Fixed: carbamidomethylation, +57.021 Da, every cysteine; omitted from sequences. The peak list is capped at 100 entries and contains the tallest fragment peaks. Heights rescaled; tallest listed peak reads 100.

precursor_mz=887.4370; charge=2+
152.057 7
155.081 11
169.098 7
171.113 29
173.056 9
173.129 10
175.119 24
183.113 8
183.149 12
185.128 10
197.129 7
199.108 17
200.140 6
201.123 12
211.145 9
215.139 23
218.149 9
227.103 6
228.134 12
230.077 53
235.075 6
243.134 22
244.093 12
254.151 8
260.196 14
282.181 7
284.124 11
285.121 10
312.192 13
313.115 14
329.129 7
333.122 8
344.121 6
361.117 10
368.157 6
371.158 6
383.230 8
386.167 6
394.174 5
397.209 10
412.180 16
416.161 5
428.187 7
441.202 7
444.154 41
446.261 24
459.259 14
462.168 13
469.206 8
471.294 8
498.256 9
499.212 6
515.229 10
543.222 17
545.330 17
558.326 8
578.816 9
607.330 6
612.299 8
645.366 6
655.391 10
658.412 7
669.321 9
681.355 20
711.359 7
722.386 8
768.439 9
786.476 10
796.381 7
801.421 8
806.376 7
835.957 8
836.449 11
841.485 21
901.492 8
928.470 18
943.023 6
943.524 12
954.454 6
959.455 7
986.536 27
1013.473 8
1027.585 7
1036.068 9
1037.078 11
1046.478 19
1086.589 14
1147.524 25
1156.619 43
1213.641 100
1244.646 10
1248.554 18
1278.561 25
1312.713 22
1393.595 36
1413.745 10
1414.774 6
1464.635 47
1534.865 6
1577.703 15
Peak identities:
* 260.20 = y2
* 446.26 = y4
* 545.33 = y5
* 658.41 = y6
* 786.48 = y7
* 901.49 = y8
* 1156.62 = y11
* 578.82 = y11++
* 1213.64 = y12
* 607.33 = y12++
* 1312.71 = y13
* 1413.75 = y14
* 801.42 = y16++
* 173.06 = b2
* 230.08 = b3
* 361.12 = b4
* 462.17 = b5
* 444.15 = b5-H2O
* 543.22 = b6-H2O
* 333.12 = a4
* 254.15 = VGP internal
* 371.16 = PASD internal
* 499.21 = PASDQ internal
* 612.30 = PASDQL internal
Proposed sequence: DGGMTVGPASDQLVGELK, high
Modifications: none; Theoretical neutral mass: 1772.8615 Da; Taxon: Ruegeria pomeroyi; Observed mass: 1772.859 Da; Stretches of unproven order: D1-G2, P8-S10, G15-E16, L17-K18
Probable co-eluting peptide: TPIADMTSYDYTLER [z=2] - y1 175.12, b2 199.11, b3 312.19, b4 383.23, b5 498.26, y5 681.36, y6 796.38, y8 1046.48, y9 1147.52, y10 1278.56, y11 1393.60, y12 1464.64

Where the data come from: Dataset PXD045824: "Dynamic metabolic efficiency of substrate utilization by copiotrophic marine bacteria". Organisms in this study: Alteromonas macleodii and Ruegeria pomeroyi DSS-3. Recorded for this sample: strain: DSS-3; material: cells; medium: glucose + acetate. The proteins had been digested by trypsin. Run on Orbitrap Fusion.